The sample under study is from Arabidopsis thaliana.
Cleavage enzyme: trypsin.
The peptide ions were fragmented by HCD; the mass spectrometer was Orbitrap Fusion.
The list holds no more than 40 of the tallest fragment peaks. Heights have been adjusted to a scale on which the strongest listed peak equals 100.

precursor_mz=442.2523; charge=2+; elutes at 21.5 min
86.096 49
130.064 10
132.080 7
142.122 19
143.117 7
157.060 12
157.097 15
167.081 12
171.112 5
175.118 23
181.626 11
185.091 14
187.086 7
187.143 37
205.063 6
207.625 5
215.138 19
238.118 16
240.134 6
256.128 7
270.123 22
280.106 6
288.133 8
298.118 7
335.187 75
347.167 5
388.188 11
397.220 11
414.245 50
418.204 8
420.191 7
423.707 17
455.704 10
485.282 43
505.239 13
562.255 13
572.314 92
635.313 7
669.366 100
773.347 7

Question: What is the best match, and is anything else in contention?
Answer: ITPSAPAAR
Estimated confidence: confident
Next best: n/a

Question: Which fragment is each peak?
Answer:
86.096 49 imm L/I
130.064 10 none
132.080 7 none
142.122 19 none
143.117 7 none
157.060 12 none
157.097 15 int(PS-CO)
167.081 12 int(PS-H2O)
171.112 5 none
175.118 23 y1
181.626 11 none
185.091 14 int(PS)
187.086 7 none
187.143 37 a2
205.063 6 none
207.625 5 y4²⁺
215.138 19 b2
238.118 16 int(PSA-H2O)
240.134 6 int(APA)
256.128 7 int(PSA)
270.123 22 none
280.106 6 none
288.133 8 none
298.118 7 none
335.187 75 y7²⁺
347.167 5 none
388.188 11 none
397.220 11 y4-NH3
414.245 50 y4
418.204 8 none
420.191 7 none
423.707 17 none
455.704 10 none
485.282 43 y5
505.239 13 none
562.255 13 none
572.314 92 y6
635.313 7 none
669.366 100 y7
773.347 7 none